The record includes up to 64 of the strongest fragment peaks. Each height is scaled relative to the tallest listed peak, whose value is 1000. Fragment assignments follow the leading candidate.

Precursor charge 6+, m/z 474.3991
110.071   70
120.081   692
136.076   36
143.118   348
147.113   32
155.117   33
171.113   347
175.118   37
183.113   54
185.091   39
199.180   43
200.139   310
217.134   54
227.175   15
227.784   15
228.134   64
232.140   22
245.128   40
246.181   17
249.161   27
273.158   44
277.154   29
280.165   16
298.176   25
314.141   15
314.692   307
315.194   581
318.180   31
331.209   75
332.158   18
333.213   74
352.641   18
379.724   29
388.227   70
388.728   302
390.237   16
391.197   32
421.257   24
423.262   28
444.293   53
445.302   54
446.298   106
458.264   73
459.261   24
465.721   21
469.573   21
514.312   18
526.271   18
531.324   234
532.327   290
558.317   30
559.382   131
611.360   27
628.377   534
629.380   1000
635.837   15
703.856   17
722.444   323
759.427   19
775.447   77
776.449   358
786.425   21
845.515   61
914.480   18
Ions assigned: y1 +R = 175.118, y6 = 786.425, y7 +Q = 914.480, y8 2+ +H = 526.271, y11 2+ +HAF = 703.856, y11 3+ = 469.573, b2 +LI = 227.175, b4 +GH = 421.257, b5 +H = 558.317, b9 2+ = 465.721, a2 = 199.180, imm H = 110.071, imm F = 120.081
Top hit: LIGHHGAEDATDAFHAFHQDLHFVR
Reliability: high
Modified residues: none | Elemental formula: C128H181N39O36 | Intensity explained: 14%
Likely also present: NLYIISVK, charge 2, m/z 475.29; its peaks: y1 = 147.113, b2 = 228.134, y2 = 246.181, y3 = 333.213, b3 = 391.197, y4 = 446.298, y5 = 559.382, y6 = 722.444

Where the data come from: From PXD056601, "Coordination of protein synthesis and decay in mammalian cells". The biological material was derived from Mus musculus. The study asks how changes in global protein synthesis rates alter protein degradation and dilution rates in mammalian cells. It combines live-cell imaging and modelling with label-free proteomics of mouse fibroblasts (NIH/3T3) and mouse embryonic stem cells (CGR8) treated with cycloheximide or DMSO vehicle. Protease for the digest: trypsin. Peptides were fragmented with HCD and the spectra were recorded on Orbitrap Exploris 480.